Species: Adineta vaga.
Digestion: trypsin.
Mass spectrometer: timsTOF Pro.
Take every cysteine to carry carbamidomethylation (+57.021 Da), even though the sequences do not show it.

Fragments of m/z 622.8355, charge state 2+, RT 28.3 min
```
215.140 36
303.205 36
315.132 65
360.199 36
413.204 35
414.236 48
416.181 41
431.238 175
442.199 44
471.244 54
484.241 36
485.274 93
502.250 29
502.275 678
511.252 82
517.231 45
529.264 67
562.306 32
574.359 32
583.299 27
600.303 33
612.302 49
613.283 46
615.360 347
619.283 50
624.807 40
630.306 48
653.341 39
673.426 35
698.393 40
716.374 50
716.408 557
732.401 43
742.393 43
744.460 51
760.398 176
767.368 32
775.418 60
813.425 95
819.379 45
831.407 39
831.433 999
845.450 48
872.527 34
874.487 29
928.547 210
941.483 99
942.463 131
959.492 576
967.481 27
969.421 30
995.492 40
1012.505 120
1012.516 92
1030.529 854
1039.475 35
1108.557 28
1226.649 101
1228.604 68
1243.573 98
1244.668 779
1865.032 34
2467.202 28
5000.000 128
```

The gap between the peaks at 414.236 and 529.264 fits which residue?
Spacing 115.028 -> aspartate (D), residue mass 115.027.

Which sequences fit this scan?
TLAQDTIAANAR (99%)

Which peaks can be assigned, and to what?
[(831.433, "y8"), (1030.529, "y10"), (1244.668, "precursor"), (502.275, "y5"), (959.492, "y9"), (716.408, "y7"), (615.360, "y6"), (431.238, "y4"), (942.463, "y9-NH3"), (941.483, "y9-H2O"), (813.425, "y8-H2O"), (1012.516, "y10-H2O"), (511.252, "b5-H2O"), (529.264, "b5"), (315.132, "int AQD"), (471.244, "y9-H2O++"), (612.302, "b6-H2O"), (414.236, "b4"), (630.306, "b6"), (613.283, "b6-NH3"), (416.181, "int AQDT"), (698.393, "y7-H2O"), (215.140, "b2"), (360.199, "y3")]

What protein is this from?
Glucosamine-6-phosphate isomerase (XAT740_LOCUS24337, A0A814XE53, Adineta ricciae), residues 161 to 172 (other genes whose proteins hold it: 2).